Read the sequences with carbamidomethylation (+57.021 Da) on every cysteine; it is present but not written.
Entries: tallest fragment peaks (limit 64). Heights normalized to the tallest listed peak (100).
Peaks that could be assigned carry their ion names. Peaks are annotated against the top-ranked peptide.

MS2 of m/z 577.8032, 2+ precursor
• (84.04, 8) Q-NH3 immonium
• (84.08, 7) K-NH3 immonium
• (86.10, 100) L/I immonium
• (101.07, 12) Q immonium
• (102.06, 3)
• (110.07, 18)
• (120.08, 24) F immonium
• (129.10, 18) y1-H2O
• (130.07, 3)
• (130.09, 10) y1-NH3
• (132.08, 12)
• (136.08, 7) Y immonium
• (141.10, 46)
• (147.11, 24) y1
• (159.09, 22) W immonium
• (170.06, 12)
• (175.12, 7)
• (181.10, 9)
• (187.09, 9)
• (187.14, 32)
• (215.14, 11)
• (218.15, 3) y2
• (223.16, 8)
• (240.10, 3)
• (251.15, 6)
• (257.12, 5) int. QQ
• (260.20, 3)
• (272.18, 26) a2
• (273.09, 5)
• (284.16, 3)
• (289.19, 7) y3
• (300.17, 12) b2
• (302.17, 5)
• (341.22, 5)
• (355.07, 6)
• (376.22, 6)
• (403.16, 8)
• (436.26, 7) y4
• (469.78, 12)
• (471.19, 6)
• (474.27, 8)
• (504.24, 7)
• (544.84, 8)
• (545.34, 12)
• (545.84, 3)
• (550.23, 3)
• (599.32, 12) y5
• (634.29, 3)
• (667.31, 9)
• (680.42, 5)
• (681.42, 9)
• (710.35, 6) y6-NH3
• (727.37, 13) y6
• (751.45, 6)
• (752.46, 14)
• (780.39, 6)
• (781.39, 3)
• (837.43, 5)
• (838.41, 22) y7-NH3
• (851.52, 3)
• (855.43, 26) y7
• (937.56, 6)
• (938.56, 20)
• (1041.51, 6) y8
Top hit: IWQQYFAAK
Probability: 99%
PTMs: none
Molecular formula: C57H79N13O13
Precursor error: -0.2 ppm
Intensity explained: 51%
Source protein: ATP synthase mitochondrial F1 complex assembly factor 1 (ATPAF1, Q5TC12)
Position in protein: 164-172
Precursor neutral mass: 1153.592 Da
Likely also present: TISVAHLLAAR (2+, m/z 576.35): 175.12 = y1, 215.14 = b2, 302.17 = b3, 680.42 = y6, 751.45 = y7, 937.56 = y9

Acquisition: Organism(s): Homo sapiens. Recorded for this sample: run type: fraction series; strain: Hep3B; material: cells; health: hepatocellular carcinoma; method: Q Exactive, data-dependent LC-MS/MS; fraction: fraction 18. For these spectra the fragmentation method was HCD.